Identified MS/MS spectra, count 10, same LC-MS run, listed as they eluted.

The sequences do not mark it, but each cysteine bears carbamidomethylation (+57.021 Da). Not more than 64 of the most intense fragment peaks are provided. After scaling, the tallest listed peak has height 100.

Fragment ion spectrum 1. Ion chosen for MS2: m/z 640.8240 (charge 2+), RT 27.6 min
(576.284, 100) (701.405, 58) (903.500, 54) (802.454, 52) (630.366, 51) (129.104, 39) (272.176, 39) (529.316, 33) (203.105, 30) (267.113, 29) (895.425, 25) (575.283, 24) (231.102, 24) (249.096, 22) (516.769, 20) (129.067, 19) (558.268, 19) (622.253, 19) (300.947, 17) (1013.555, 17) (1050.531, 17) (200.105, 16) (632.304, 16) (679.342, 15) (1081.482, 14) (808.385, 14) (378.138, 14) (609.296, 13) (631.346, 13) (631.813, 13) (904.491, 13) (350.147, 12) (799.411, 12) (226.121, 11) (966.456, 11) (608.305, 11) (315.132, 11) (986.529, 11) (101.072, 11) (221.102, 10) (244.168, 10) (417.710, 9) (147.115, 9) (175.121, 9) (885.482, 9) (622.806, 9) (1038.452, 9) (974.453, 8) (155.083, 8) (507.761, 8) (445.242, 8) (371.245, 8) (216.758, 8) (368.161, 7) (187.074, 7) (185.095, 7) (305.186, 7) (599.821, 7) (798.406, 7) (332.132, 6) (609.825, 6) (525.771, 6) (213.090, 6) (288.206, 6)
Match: TEM[Oxidation]TTATGTVPR
Certainty: 90%
Competing matches: none found
Formula: C51H89N15O21S
Precursor mass error: +20.0 ppm
Explained intensity: 40%
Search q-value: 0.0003
Ion assignments: y1 (175.12) | y2 (272.18) | y3 (371.25) | y5 (529.32) | y6 (630.37) | y7 (701.41) | y8 (802.45) | y9 (903.50) | y10 (1050.53) | y10^2 (525.77) | b2 (231.10) | b3 (378.14) | y9-18 (885.48) | y10-18^2 (516.77) | b2-18 (213.09) | a2 (203.11) | p-18^2 (631.81) | p-17^2 (632.30)

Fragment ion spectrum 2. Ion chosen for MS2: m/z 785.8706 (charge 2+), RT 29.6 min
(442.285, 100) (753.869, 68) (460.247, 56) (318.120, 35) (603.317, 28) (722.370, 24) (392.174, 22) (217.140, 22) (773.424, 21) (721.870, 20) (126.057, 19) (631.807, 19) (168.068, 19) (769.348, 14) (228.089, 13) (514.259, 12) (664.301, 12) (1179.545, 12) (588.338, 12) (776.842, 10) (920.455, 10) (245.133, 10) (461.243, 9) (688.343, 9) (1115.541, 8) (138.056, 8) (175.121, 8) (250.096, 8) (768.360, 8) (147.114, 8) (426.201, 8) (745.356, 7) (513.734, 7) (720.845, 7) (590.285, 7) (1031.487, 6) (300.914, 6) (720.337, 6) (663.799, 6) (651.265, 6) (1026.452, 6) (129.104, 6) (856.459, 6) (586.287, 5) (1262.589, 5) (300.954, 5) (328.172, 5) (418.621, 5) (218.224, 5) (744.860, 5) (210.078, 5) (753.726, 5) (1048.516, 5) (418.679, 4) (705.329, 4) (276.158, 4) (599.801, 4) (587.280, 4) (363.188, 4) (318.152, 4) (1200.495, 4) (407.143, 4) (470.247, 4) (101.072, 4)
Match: MLM[Oxidation]MQM[Oxidation]GQKPSEK
Certainty: 99%
Competing matches: none found
Formula: C63H111N17O21S4
Precursor mass error: +15.5 ppm
Explained intensity: 42%
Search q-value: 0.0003
Ion assignments: y1 (147.11) | y2 (276.16) | y3 (363.19) | y4 (460.25) | y5 (588.34) | y7 (773.42) | y8 (920.46) | y9 (1048.52) | y10 (1179.55) | y10^2 (590.29) | y11^2 (663.80) | y12^2 (720.34) | b2 (245.13) | b3 (392.17) | b5 (651.27) | y1-18 (129.10) | y8-64 (856.46) | y9-17 (1031.49) | y11-64 (1262.59) | y12-64^2 (688.34) | b3-64 (328.17) | a2 (217.14) | p-64^2 (753.87) | p-18^2 (776.84) | internal M[Oxidation]MQ (407.14) | imm. Q (101.07) | y12^2 M+1 (720.85)

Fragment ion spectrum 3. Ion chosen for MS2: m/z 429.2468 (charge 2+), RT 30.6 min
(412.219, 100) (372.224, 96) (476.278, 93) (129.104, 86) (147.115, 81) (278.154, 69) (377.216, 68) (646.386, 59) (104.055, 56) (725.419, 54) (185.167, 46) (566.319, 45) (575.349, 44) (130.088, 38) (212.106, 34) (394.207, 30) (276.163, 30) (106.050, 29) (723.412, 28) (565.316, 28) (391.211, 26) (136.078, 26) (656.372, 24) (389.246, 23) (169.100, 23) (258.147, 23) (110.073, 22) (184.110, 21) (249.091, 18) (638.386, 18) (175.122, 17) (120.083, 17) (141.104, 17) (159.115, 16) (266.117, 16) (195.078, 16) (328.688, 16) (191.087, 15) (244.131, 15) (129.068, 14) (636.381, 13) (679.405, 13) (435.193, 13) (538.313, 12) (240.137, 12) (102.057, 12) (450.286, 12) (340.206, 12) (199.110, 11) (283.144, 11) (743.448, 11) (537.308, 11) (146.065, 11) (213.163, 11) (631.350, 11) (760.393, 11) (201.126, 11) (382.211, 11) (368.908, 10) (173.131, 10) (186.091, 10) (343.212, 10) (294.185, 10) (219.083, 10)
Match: NPAVSIEK
Certainty: 99%
Competing matches: none found
Formula: C37H64N10O13
Precursor mass error: +15.9 ppm
Explained intensity: 38%
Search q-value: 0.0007
Ion assignments: y1 (147.12) | y3 (389.25) | y4 (476.28) | y5 (575.35) | y6 (646.39) | y7^2 (372.22) | b2 (212.11) | b3 (283.14) | b4 (382.21) | y1-18 (129.10) | y1-17 (130.09) | y2-18 (258.15) | b2-17 (195.08) | b3-17 (266.12) | a2 (184.11) | imm. E (102.06)

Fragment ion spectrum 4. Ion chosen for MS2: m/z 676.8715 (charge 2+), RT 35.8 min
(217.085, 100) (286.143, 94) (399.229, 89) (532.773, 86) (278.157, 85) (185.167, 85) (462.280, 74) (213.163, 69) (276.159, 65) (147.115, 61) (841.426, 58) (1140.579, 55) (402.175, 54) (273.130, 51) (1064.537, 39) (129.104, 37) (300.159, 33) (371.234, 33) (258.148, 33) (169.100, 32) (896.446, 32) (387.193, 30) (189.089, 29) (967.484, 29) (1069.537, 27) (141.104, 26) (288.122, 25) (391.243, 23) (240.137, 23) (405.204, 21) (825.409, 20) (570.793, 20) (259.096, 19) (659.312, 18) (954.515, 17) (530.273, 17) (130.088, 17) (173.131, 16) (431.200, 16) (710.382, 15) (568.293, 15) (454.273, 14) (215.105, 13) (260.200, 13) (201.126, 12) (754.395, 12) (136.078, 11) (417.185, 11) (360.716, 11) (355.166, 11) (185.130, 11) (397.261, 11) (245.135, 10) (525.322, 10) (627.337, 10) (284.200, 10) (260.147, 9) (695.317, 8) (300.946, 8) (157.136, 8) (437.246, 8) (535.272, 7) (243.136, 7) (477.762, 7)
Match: VLADISNDQHLK
Certainty: 99%
Competing matches: none found
Formula: C58H97N17O20
Precursor mass error: +13.9 ppm
Explained intensity: 37%
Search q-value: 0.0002
Ion assignments: y1 (147.12) | y2 (260.20) | y3 (397.26) | y4 (525.32) | y6 (754.40) | y7 (841.43) | y8 (954.52) | y8^2 (477.76) | y9 (1069.54) | y9^2 (535.27) | y10 (1140.58) | y10^2 (570.79) | y11^2 (627.34) | b2 (213.16) | b3 (284.20) | b4 (399.23) | y1-18 (129.10) | y1-17 (130.09) | a2 (185.17) | a4 (371.23) | internal LAD (300.16) | internal ADIS (387.19)

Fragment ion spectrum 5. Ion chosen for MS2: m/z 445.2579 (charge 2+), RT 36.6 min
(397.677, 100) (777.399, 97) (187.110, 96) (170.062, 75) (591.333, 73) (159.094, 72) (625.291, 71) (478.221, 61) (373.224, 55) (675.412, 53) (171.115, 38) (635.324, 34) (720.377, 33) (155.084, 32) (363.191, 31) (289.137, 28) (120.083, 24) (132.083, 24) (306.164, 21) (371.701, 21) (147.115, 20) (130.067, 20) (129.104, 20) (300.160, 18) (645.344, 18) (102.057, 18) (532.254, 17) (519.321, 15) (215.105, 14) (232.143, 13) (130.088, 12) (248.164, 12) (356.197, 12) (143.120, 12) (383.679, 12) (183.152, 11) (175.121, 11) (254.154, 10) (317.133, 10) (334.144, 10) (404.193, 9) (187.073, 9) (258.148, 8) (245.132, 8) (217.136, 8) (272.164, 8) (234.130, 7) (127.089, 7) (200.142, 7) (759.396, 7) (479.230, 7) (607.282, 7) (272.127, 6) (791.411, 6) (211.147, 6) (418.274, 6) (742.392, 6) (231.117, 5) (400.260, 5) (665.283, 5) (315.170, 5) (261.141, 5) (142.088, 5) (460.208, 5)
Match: DVGVTGITK
Certainty: 99%
Competing matches: none found
Formula: C38H68N10O14
Precursor mass error: +10.8 ppm
Explained intensity: 18%
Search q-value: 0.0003
Ion assignments: y1 (147.12) | y2 (248.16) | y4 (418.27) | y5 (519.32) | y7 (675.41) | b2 (215.11) | b3 (272.13) | y1-18 (129.10) | y1-17 (130.09) | y4-18 (400.26) | a2 (187.11)

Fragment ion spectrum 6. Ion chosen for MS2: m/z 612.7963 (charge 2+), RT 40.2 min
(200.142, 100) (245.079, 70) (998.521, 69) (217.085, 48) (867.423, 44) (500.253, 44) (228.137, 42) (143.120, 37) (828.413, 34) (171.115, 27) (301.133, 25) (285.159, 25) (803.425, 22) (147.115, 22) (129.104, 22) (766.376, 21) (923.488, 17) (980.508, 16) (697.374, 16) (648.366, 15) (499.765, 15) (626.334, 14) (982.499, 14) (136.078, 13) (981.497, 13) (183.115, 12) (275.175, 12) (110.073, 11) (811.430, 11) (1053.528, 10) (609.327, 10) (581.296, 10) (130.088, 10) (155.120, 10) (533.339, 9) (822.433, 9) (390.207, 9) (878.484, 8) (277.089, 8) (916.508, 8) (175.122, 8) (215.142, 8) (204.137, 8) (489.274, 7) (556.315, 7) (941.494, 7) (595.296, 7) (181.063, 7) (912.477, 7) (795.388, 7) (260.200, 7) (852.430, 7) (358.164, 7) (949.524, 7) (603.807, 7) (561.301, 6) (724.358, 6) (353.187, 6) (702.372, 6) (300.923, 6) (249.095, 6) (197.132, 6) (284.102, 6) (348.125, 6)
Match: DEITTM[Oxidation]LEEK
Certainty: 90%
Competing matches: none found
Formula: C50H85N11O22S
Precursor mass error: +15.4 ppm
Explained intensity: 27%
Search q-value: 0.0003
Ion assignments: y1 (147.12) | y6 (766.38) | y7 (867.42) | y8 (980.51) | b2 (245.08) | b3 (358.16) | y1-18 (129.10) | y1-17 (130.09) | y6-64 (702.37) | y7-64 (803.43) | y8-64 (916.51) | a2 (217.09)
Probably mixed in: NIGIMAHVDAGK (2+, m/z 613.33): y2 (204.14) | b2 (228.14) | y3 (275.18) | b3 (285.16) | y5 (489.27) | y6 (626.33) | y7 (697.37) | y8 (828.41) | y9 (941.49) | y10 (998.52)

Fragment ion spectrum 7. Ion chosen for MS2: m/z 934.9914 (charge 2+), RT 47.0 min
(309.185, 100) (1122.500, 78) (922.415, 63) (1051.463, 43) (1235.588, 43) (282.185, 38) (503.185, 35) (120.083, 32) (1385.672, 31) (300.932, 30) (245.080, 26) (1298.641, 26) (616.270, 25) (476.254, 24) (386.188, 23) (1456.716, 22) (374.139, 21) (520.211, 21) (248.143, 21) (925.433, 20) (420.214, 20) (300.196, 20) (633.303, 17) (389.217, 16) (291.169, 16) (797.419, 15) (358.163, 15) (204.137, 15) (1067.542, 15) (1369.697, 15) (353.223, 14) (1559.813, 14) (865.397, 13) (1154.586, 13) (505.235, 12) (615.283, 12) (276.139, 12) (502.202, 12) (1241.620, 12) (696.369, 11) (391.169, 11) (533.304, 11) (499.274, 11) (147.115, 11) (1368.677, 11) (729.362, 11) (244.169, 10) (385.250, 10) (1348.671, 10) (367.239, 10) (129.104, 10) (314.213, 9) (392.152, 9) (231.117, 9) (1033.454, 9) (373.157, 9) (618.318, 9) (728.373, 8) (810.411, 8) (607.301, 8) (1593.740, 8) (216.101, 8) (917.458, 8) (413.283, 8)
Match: VSILASGSSGNVTYIESGK
Certainty: 90%
Competing matches: none found
Formula: C80H133N21O30
Precursor mass error: +8.3 ppm
Explained intensity: 26%
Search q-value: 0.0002
Ion assignments: y1 (147.12) | y2 (204.14) | y3 (291.17) | y4 (420.21) | y5 (533.30) | y6 (696.37) | y7 (797.42) | y10 (1067.54) | y11 (1154.59) | y12 (1241.62) | y13 (1298.64) | y14 (1385.67) | y15 (1456.72) | b3 (300.20) | b4 (413.28) | y1-18 (129.10) | b3-18 (282.19) | internal ASG (216.10) | internal SIL (314.21) | internal SILA (385.25)

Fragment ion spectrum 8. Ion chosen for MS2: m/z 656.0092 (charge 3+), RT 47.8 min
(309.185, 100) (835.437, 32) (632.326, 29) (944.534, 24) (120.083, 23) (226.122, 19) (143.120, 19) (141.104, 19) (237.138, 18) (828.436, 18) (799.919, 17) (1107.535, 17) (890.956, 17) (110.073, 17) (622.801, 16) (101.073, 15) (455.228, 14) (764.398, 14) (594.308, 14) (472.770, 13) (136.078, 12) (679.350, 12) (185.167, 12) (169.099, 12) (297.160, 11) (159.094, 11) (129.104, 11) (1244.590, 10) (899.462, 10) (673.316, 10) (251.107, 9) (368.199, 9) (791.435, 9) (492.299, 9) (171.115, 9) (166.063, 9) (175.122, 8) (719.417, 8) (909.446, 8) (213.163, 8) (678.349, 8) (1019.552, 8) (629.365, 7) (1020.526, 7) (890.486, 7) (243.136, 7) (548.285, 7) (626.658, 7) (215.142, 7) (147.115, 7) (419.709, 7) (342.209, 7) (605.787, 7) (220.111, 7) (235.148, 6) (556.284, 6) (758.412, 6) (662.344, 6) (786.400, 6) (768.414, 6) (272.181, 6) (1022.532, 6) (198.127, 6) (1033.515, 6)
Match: APQAAGIIHSDFEHGFIR
Certainty: 90%
Competing matches: none found
Formula: C89H132N26O25
Precursor mass error: +10.2 ppm
Explained intensity: 34%
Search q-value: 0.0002
Ion assignments: y1 (175.12) | y4 (492.30) | y5 (629.37) | y9 (1107.54) | y10 (1244.59) | y10^2 (622.80) | y11^2 (679.35) | y13^2 (764.40) | y14^2 (799.92) | y15^2 (835.44) | y16^2 (899.46) | b2 (169.10) | b3 (297.16) | b4 (368.20) | y16-17^2 (890.96) | a2 (141.10) | imm. Q (101.07) | imm. H (110.07) | imm. F (120.08)

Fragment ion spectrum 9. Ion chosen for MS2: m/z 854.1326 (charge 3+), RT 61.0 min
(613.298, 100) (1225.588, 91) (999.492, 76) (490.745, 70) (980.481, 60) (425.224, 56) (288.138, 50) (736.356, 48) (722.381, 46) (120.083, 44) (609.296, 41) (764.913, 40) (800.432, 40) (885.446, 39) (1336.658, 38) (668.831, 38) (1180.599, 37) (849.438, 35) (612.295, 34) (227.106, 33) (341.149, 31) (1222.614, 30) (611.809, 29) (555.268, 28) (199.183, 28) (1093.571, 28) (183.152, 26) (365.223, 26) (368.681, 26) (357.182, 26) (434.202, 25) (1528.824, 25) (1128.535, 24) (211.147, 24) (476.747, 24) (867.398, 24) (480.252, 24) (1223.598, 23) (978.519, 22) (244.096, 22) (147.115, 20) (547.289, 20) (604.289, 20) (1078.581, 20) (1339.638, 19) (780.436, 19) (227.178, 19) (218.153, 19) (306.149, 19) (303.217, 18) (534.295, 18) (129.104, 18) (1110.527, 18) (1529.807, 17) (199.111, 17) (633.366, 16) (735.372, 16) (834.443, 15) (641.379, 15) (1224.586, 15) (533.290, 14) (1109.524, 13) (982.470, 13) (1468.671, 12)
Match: GTFVSIDQIAPALQDAVVSTEDKR
Certainty: 90%
Competing matches: none found
Formula: C111H182N30O39
Precursor mass error: +22.6 ppm
Explained intensity: 17%
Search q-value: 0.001
Ion assignments: y2 (303.22) | y4 (547.29) | y6 (735.37) | y7 (834.44) | y14 (1528.82) | y14^2 (764.91) | y15^2 (800.43) | y18^2 (978.52) | y20^2 (1078.58) | b3 (306.15) | b3-18 (288.14) | imm. F (120.08)
Probably mixed in: LLTEALGDKVQLVGDDLFVTNTAK (3+, m/z 854.15): y1 (147.12) | y2 (218.15) | b2 (227.18) | y5 (534.30) | y6 (633.37) | y7 (780.44) | y11 (1180.60)

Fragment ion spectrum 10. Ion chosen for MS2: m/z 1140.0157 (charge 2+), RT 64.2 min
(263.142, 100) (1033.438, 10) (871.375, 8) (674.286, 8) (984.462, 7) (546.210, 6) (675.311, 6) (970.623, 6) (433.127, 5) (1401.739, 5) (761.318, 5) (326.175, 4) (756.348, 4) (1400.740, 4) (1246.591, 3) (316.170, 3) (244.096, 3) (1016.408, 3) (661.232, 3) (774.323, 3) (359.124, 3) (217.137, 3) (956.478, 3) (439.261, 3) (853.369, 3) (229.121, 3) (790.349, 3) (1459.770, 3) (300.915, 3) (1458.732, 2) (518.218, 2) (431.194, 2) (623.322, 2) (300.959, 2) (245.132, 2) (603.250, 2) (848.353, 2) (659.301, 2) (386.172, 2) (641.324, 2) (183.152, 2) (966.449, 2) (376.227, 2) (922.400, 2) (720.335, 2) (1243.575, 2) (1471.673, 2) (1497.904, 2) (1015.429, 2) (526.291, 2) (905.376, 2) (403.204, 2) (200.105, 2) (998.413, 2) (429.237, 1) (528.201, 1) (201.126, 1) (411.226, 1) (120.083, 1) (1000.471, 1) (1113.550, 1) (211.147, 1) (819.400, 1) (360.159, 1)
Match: NEDPFASSGQPIDISDDDLPF
Certainty: 99%
Competing matches: none found
Formula: C99H143N23O39
Precursor mass error: +11.2 ppm
Explained intensity: 64%
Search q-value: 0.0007
Ion assignments: y2 (263.14) | y3 (376.23) | y11 (1246.59) | b2 (244.10) | b3 (359.12) | b5 (603.25) | b6 (674.29) | b7 (761.32) | b8 (848.35) | b9 (905.38) | b10 (1033.44) | b12 (1243.58) | y2-18 (245.13) | b10-18 (1015.43) | b10-17 (1016.41) | internal PI-28 (183.15) | internal IS (201.13) | internal PI (211.15) | internal ID (229.12) | internal PFA (316.17) | internal PID (326.18) | internal DPF (360.16) | internal PFAS (403.20) | internal IDIS (429.24) | internal SDDD (433.13) | internal PIDI (439.26) | internal PIDIS (526.29) | internal PIDISD (641.32) | imm. F (120.08)

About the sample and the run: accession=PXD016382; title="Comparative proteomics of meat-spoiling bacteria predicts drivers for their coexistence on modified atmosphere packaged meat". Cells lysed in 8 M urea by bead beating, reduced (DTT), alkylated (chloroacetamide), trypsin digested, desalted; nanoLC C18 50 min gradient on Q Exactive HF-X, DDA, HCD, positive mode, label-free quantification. Conditions of this sample: material: bacterial cells; medium: meat simulation medium; time: exponential growth phase. The proteins were cleaved with trypsin. Measured on Q Exactive HF-X (HCD).